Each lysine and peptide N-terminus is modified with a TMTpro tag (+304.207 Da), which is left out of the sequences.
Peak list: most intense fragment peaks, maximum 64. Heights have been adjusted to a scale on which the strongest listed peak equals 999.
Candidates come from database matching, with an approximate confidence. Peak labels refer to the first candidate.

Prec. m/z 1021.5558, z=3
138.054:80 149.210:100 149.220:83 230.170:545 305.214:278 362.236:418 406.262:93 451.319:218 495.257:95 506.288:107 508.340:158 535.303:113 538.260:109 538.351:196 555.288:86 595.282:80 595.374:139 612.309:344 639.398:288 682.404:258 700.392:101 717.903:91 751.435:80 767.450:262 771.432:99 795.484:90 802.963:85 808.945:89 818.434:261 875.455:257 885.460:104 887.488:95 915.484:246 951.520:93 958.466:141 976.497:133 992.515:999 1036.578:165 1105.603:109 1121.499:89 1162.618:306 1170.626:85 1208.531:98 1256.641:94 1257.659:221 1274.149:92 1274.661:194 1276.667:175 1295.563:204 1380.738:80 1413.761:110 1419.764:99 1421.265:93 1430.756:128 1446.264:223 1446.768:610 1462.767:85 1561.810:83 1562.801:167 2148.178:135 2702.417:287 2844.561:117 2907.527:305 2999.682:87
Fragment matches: y(10) at 992.515, y(15) at 1446.768, b(1) at 362.236, y(6) at 612.309, y(12) at 1162.618, cleaved tag at 305.214, b(8) at 915.484, y(13) at 1276.667, y(19) at 2148.178, y(5)-NH3 at 538.260, y(11) at 1105.603, b(5) at 700.392, b(6) at 771.432, a(8) at 887.488, b(12)²⁺ at 808.945, y(5) at 555.288, y(16) at 1561.810, b(11)²⁺ at 751.435, y(6)-NH3 at 595.282
Sequence: GPPGSAGSPGKDGLNGLP[Oxidation]GPIGP[Oxidation]P[Oxidation]GPR [very low, 15%] / GPPGSAGSPGKDGLNGLP[Oxidation]GPIGPP[Oxidation]GP[Oxidation]R [very low, 15%] / none of these [medium, 70%]
The peaks do not settle the modification site.
Observed mass: 3061.646 Da

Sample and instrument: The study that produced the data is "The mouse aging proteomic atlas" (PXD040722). Sample: Mus musculus. The proteins were cleaved with trypsin. The instrument used was Orbitrap Fusion Lumos.